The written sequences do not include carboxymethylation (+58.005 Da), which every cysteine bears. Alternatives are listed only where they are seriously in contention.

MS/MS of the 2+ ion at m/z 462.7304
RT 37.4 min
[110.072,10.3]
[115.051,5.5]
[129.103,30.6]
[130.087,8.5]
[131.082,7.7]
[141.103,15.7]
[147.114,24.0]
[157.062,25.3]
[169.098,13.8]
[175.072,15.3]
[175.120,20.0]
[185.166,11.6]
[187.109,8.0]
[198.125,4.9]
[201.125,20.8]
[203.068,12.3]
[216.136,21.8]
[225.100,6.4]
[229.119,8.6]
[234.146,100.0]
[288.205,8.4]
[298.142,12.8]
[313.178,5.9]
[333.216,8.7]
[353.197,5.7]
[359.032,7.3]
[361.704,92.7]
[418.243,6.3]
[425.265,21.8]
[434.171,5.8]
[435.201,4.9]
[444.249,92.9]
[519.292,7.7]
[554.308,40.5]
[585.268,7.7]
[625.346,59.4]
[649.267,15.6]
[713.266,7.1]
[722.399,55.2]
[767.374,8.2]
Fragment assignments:
110.07,immonium H
141.10,int. PA-CO
169.10,int. PA
175.07,a2+
175.12,y1+
203.07,b2+
288.21,y2+
298.14,int. PAE
313.18,y5++
361.70,y6++
425.27,y3+
435.20,int. PAEH
554.31,y4+
625.35,y5+
722.40,y6+
Proposed peptide: SDPAEHLR - 99%
Molecular formula: C38H61N13O14 | Calculated mass: 923.4461 Da | Matched intensity: 46% | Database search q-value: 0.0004 | Protein: Nucleotidyltransferase MB21D2 (MB21D2, Q8IYB1) | Residues the ladder does not order: S1-D2

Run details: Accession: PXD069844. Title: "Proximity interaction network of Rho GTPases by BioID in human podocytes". The sample is from Homo sapiens. Conditions of this sample: material: immortalized podocytes, streptavidin pulldown; treatment: BioID bait Rac1; genotype: wild type. Proteins were cut into peptides with trypsin. Run on Orbitrap Fusion.